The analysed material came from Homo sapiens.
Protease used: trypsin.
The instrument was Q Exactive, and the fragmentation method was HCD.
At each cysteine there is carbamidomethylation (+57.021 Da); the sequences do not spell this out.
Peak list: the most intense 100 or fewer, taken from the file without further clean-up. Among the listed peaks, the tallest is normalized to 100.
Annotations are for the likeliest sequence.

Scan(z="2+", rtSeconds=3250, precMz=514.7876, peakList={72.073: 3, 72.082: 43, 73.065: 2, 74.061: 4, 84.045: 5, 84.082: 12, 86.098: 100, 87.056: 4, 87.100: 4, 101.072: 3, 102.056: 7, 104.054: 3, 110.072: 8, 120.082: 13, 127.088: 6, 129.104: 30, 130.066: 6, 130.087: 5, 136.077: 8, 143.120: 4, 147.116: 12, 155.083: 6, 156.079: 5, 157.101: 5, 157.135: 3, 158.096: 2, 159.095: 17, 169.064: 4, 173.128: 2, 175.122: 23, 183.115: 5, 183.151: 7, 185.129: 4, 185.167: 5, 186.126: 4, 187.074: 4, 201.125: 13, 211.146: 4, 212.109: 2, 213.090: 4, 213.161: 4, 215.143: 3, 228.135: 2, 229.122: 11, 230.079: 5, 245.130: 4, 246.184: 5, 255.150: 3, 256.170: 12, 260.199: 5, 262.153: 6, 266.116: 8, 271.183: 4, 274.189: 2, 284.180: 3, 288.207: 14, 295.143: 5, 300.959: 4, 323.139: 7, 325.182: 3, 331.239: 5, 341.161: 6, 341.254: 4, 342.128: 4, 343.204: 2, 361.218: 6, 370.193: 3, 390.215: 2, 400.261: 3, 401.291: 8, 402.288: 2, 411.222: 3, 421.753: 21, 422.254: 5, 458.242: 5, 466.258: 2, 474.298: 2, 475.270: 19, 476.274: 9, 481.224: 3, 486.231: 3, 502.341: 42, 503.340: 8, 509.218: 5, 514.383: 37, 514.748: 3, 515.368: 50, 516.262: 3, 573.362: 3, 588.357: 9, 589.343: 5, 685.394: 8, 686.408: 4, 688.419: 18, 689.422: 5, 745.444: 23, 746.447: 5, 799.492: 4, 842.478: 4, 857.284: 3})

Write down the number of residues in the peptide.
9 amino acid residues.

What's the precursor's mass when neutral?
(m/z − 1.00728) × 2 = 1027.561 Da.

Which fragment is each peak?
74.061	imm T
84.045	imm E-H2O
86.098	imm L/I
87.100	imm L/I iso1
102.056	a1
158.096	y1-NH3
159.095	imm W
169.064	b2-H2O
175.122	y1
187.074	b2
266.116	b3-H2O
271.183	y2-NH3
288.207	y2
323.139	b4-H2O
401.291	y3
421.753	y7 2+
422.254	y7 2+ iso1
458.242	internal GWTI
502.341	y4
503.340	y4 iso1
509.218	b5-H2O
688.419	y5
689.422	y5 iso1
745.444	y6
746.447	y6 iso1

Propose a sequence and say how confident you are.
  EGPGWTILR, 0.99

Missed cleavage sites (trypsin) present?
No missed cleavages.

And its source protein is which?
RRP15-like protein (RRP15, Q9Y3B9), residues 242 to 250.

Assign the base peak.
You are looking at imm L/I at m/z 86.098, which corresponds to the immonium ion of leucine or isoleucine.

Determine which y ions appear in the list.
y1, y2, y3, y4, y5, y6 and y7.